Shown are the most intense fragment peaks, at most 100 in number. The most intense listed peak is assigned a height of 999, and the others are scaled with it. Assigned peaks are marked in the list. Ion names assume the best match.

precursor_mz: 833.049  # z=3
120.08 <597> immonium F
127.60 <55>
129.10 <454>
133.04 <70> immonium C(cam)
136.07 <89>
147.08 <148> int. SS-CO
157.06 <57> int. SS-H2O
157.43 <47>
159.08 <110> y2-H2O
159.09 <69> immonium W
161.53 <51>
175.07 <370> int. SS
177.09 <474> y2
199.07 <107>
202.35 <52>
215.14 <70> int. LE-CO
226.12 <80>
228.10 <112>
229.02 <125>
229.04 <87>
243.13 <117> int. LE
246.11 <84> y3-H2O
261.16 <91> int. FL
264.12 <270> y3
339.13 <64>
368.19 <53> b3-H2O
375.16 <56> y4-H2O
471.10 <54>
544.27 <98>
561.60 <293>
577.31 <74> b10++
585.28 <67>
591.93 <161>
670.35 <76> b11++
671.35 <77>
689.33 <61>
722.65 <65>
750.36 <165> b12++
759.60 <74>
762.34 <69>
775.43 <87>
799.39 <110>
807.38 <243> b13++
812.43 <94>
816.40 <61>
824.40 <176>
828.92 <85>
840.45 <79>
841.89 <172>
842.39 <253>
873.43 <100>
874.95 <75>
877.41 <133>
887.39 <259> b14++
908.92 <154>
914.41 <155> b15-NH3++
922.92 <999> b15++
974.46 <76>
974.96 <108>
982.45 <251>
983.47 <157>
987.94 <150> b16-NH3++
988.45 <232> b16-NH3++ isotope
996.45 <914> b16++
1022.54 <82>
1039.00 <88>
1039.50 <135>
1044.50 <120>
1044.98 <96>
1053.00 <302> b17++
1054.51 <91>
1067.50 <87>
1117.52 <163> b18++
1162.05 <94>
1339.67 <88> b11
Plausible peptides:
1. KEQGQNLARQWC(+57.02)NC(+57.02)AFLESSA (secure)
Modified residues: carbamidomethylation on C12 and carbamidomethylation on C14 | Elemental formula: C104H161N33O35S2 | Calculated monoisotopic mass: 2496.1274 Da | Share of listed intensity explained: 55% | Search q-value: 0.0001 | Organism: Homo sapiens | Neutral mass: 2496.125 Da

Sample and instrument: Source organism: Homo sapiens. Recorded for this sample: material: frontal cortex; clinical group: Alzheimer's disease. Digestion protease: Lys-N. Instrument and fragmentation method: Orbitrap Eclipse, HCD.